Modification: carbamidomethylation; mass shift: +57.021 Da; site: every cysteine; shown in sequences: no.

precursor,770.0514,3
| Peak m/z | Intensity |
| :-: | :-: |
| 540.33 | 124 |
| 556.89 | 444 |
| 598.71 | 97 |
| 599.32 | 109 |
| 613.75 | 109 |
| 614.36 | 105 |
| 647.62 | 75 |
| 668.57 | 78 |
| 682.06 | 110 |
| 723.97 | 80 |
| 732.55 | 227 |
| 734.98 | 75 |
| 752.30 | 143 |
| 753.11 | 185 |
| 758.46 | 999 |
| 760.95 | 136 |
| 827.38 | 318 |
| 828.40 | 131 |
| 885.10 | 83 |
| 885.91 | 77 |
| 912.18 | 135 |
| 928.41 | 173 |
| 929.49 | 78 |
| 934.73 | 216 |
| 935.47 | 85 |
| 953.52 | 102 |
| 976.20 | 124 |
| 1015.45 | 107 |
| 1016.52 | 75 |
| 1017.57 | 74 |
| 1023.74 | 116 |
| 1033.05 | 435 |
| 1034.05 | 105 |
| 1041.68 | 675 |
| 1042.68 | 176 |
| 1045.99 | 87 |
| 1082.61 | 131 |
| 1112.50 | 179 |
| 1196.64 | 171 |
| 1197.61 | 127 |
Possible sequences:
- IIDVVKN[Deamidated]GIENPSTGYEMEAK, 95%
Molecular formula: C100H162N24O36S
Monoisotopic mass: 2307.1304 Da
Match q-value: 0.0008
Precursor neutral mass: 2307.132 Da
Fragment matches: 540.33 b5, 556.89 y10^2+, 599.32 b11^2+, 613.75 y11^2+, 647.62 b12^2+, 668.57 b6, 682.06 b13-H2O^2+, 732.55 b14-H2O^2+ or y20^3+, 734.98 y13^2+, 752.30 y6-H2O, 760.95 b15-H2O^2+, 827.38 y7, 828.40 y7 M+1, 885.10 y16^2+, 928.41 y8, 929.49 y8 M+1, 934.73 y17^2+, 935.47 b9-H2O, 953.52 b9, 1015.45 y9, 1016.52 y9 M+1, 1041.68 y19^2+, 1045.99 b19^2+, 1082.61 b10, 1112.50 y10, 1196.64 b11, 1197.61 b11 M+1

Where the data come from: Organism of origin: Magallana gigas. Conditions of this sample: material: gill mitochondria; extract: phosphoprotein-enriched mitochondrial proteins. Digestion enzyme: trypsin. Method used for fragmentation: CID. The fragment scans are low resolution (about ±0.5 m/z).